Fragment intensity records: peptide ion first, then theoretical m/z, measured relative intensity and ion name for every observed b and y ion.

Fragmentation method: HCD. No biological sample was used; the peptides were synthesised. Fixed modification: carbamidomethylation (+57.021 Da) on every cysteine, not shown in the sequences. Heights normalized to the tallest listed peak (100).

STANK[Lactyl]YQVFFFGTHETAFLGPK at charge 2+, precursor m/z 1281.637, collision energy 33
[
[147.113,15] y1;
[189.087,24] b2;
[244.166,37] y2;
[260.124,10] b3;
[301.187,85] y3;
[374.167,45] b4;
[414.271,38] y4;
[561.340,31] y5;
[574.283,100] b5;
[632.377,21] y6;
[733.424,50] y7;
[737.346,26] b6;
[862.467,38] y8;
[865.405,12] b7;
[964.473,20] b8;
[999.526,44] y9;
[1100.573,22] y10;
[1157.595,73] y11;
[1208.584,11] b21++;
[1304.663,73] y12;
[1451.732,45] y13;
[1598.800,74] y14;
[1697.869,32] y15;
[1825.927,22] y16
]

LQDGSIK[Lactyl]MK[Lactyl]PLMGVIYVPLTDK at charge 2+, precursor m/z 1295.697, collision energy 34
[
[147.113,4] y1;
[242.150,6] b2;
[262.140,4] y2;
[357.177,5] b3;
[363.187,16] y3;
[476.271,5] y4;
[501.230,5] b5;
[573.324,100] y5;
[614.314,4] b6;
[672.393,14] y6;
[835.456,11] y7;
[948.540,6] y8;
[1104.630,5] y10;
[1235.670,4] y11;
[1445.807,21] y13;
[1645.923,4] y14
]

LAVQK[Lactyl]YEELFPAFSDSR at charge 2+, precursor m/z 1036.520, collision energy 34
[
[175.119,39] y1;
[185.128,29] b2;
[262.151,73] y2;
[284.197,10] b3;
[412.255,7] b4;
[464.210,11] y4;
[611.278,7] y5;
[612.372,10] b5;
[682.315,6] y6;
[779.368,100] y7;
[926.437,44] y8;
[1033.520,5] b8;
[1039.521,30] y9;
[1168.563,29] y10;
[1297.606,42] y11;
[1460.669,43] y12;
[1660.785,17] y13;
[1788.844,4] y14
]